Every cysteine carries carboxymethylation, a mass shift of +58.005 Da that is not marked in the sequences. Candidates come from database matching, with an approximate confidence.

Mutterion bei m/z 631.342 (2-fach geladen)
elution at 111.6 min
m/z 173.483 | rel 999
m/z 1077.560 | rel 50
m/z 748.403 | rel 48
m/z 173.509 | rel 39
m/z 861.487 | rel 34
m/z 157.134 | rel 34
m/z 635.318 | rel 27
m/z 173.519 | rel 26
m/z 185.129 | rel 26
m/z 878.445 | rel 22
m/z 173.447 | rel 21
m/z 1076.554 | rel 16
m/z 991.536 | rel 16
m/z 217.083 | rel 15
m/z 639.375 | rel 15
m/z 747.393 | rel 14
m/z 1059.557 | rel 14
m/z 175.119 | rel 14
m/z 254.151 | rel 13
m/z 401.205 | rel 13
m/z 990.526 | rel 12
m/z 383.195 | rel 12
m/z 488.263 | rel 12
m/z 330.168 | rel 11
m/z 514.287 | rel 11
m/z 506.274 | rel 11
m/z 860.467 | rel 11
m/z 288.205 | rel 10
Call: LASELLEW[+31.9898]IR
Posterior probability: 90%
Lower-ranked matches: none found
Mods: dioxidation on W8 | Calculated monoisotopic mass: 1260.6714 Da | Matched intensity: 23% | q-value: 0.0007 | Observed mass: 1260.669 Da | Order not shown by the fragments: L1-A2
Fragment ions: 157.13 -> a2, 175.12 -> y1, 185.13 -> b2, 254.15 -> b3-H2O, 288.21 -> y2, 330.17 -> internal SEL, 383.20 -> b4-H2O, 401.21 -> b4, 488.26 -> y3-H2O, 506.27 -> y3, 514.29 -> b5, 635.32 -> y4, 748.40 -> y5, 861.49 -> y6, 990.53 -> y7, 1059.56 -> y8-H2O, 1077.56 -> y8

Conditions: organism=Sus scrofa. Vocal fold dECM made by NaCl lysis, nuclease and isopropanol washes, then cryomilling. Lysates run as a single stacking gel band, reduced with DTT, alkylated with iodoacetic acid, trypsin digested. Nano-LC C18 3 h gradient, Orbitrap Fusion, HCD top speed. Experimental condition: material: vocal fold; treatment: native (not decellularized). The proteins had been digested by trypsin. The spectra were recorded on Orbitrap Fusion.